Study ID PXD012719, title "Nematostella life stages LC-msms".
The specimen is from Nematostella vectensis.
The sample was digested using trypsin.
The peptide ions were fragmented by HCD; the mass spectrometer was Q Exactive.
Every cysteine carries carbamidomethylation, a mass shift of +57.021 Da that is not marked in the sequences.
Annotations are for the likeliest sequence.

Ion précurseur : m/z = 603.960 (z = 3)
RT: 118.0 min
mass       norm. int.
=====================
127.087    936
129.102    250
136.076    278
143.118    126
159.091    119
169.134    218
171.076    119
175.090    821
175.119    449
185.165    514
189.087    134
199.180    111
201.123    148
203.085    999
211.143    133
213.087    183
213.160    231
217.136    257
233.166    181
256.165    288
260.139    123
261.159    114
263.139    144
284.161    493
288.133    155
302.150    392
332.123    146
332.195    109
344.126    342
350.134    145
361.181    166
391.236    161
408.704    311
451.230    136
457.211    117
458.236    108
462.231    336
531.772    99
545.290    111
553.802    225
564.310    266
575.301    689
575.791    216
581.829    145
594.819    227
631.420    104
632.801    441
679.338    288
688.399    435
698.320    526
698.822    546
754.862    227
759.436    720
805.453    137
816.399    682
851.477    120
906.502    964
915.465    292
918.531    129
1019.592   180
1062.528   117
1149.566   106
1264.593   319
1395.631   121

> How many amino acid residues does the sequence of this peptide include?
A total of 15 residues.

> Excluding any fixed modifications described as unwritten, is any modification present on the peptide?
Yes, it has deamidation on N6.

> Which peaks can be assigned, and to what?
175.119 y1, 451.230 y3, 564.310 y4, 679.338 y5, 816.399 y6, 408.704 y6^2+, 915.465 y7, 458.236 y7^2+, 1062.528 y8, 531.772 y8^2+, 1149.566 y9, 1264.593 y10, 632.801 y10^2+, 1395.631 y11, 698.320 y11^2+, 754.862 y12^2+, 203.085 b2, 302.150 b3, 175.090 a2, 332.123 int N[Deamidated]SF-H2O, 350.134 int N[Deamidated]SF, 698.822 y11^2+ isotope

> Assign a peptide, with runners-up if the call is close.
1) AMVIMN[Deamidated]SFVHDIFER 99%

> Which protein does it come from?
Histone H2B (NEMVEDRAFT_v1g228495, A7RPX4), residues 56 to 70.

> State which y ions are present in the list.
y1, y3, y4, y5, y6, y7, y8, y9, y10, y11 and y12.